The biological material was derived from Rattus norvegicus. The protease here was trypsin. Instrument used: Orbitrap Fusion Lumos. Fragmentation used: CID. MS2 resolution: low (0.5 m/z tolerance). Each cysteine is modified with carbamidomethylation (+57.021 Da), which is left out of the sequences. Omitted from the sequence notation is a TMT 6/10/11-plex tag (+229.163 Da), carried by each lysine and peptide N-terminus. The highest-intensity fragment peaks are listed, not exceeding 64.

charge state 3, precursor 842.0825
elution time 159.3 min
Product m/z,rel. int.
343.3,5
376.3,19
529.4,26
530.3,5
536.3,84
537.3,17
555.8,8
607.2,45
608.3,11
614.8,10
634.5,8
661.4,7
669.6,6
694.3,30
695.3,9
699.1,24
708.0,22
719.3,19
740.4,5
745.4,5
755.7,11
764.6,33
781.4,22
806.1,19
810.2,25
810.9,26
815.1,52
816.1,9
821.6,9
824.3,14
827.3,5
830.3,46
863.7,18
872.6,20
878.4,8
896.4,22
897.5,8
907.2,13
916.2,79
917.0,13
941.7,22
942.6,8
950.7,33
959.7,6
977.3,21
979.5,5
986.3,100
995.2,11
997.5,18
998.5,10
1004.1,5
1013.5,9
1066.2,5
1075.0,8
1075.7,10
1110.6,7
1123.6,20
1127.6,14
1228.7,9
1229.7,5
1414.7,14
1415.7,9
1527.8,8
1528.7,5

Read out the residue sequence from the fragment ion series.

The precursor ion (m/z 842.0825, charge 3+) has a neutral mass of 2523.226 Da.

The y series is read from the C-terminus and starts from water plus a proton (19.018):
y1 376.3: +357.3 = K(+229.16)
y2 536.3: +160.0 = C(+57.02)
y3 607.2: +70.9 = A
y4 694.3: +87.1 = S
y5 781.4: +87.1 = S
y6 896.4: +115.0 = D
y7 997.5: +101.1 = T
From the end of the y ladder to the whole peptide (MH+): 1526.7 = residues not identified by this step

Beginning at a proton (1.007), read the b ions from the N-terminus:
b1 343.3: +342.3 = L/I with the terminal +229.16
b2 529.4: +186.1 = W
b4 740.4: +211.0 = possibly N + P
b5 827.3: +86.9 = S
b ion 1013.5: +186.2 = possibly W, or A + D, or E + G, or S + V
b ion 1127.6: +114.1 = N
b ion 1228.7: +101.1 = T
b ion 1414.7: +186.0 = possibly W, or A + D, or E + G, or S + V
b ion 1527.8: +113.1 = L/I

Putting the steps together: LW(211.0 Da)S(186.2 Da)NT(186.0 Da)LTDSSACK. This is not a full sequence. L = Leu or Ile.

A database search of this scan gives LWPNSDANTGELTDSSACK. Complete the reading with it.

Gap 211.0 -> PN (211.096)
Gap 186.2 -> DA (186.064)
Gap 186.0 -> GE (186.064)
Its calculated mass is 2523.232 Da, and the precursor gives 2523.226.

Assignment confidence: confident, 99%
Fragment annotation: 343.3 b1, 376.3 y1, 529.4 b2, 530.3 b2 13C, 536.3 y2, 537.3 y2 13C, 555.8 y8(2+), 607.2 y3, 608.3 y3 13C, 614.8 b9(2+), 634.5 b10-H2O(2+), 694.3 y4, 695.3 y4 13C, 699.1 b11-H2O(2+) or y11(2+), 708.0 b11(2+), 740.4 b4, 764.6 b12(2+), 781.4 y5, 806.1 b13-H2O(2+), 815.1 b13(2+), 827.3 b5, 872.6 b14(2+), 878.4 y6-H2O, 896.4 y6, 897.5 y6 13C, 916.2 b15(2+), 950.7 b16-H2O(2+), 959.7 b16(2+), 979.5 y7-H2O, 986.3 b17-H2O(2+), 995.2 b17(2+), 997.5 y7, 1013.5 b7, 1075.0 b18(2+), 1127.6 b8, 1228.7 b9, 1229.7 b9 13C, 1414.7 b11, 1415.7 b11 13C, 1527.8 b12, 1528.7 b12 13C